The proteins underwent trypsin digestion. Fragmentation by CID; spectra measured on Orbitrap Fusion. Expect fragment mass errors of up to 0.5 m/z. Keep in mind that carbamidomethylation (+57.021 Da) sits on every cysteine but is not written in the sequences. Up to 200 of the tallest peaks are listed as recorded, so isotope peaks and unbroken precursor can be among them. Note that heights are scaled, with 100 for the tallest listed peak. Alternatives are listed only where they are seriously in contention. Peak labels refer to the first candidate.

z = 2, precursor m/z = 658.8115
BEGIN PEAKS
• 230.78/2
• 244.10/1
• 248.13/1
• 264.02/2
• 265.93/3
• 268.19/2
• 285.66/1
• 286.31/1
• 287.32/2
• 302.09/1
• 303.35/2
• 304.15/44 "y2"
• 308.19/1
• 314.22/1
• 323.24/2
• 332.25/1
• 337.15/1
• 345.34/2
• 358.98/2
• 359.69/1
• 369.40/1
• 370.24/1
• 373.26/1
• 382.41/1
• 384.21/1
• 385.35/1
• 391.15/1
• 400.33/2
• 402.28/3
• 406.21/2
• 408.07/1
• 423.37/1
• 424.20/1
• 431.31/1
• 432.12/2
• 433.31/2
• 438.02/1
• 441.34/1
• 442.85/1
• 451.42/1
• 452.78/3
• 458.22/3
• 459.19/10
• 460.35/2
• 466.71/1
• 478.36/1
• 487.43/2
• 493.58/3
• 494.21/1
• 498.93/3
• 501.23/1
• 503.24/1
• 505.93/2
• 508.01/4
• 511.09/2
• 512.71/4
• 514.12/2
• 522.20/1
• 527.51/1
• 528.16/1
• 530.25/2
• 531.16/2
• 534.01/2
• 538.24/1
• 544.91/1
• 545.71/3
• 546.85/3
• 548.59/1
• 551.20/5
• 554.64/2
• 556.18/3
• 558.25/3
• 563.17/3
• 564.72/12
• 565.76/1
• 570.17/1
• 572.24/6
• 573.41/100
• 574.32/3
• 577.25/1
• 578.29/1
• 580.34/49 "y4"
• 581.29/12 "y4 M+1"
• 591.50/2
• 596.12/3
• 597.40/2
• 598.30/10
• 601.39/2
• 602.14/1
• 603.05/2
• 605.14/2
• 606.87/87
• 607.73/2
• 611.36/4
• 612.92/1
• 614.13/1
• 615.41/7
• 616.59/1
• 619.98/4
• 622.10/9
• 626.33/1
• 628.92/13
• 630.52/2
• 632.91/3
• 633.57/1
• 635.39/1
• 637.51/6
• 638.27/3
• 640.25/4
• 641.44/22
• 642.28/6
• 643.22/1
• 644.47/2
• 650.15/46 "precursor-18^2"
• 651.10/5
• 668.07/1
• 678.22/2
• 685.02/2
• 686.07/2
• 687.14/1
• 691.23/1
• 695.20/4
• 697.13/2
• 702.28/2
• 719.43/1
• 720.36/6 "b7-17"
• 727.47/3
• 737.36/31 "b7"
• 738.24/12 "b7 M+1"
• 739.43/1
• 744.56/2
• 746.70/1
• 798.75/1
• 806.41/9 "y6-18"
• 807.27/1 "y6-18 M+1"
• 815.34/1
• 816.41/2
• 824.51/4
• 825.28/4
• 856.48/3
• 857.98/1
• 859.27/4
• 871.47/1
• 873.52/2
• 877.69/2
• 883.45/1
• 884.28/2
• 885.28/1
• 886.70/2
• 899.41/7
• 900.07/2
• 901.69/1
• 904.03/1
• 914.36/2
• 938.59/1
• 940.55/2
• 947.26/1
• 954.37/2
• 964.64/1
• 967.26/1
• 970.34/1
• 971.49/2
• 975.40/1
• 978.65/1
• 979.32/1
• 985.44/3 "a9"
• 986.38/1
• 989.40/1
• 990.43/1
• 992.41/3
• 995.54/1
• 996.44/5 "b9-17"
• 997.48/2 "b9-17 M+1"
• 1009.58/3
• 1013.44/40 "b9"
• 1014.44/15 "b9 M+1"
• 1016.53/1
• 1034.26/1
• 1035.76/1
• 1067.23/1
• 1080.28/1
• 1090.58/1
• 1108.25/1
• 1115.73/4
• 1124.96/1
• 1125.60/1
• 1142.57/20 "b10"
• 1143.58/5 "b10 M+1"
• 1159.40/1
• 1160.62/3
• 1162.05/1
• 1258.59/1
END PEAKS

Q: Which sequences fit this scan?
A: GAHAREDFEER
Confidence: 0.99

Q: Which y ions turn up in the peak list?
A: y2 and y4.

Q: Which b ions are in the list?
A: b7, b9 and b10.

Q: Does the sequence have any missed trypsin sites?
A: The sequence shows 1: after R5.

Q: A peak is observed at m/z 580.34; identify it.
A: You are looking at y4 at m/z 580.34, which corresponds to the last 4 residues (FEER), charge 1+.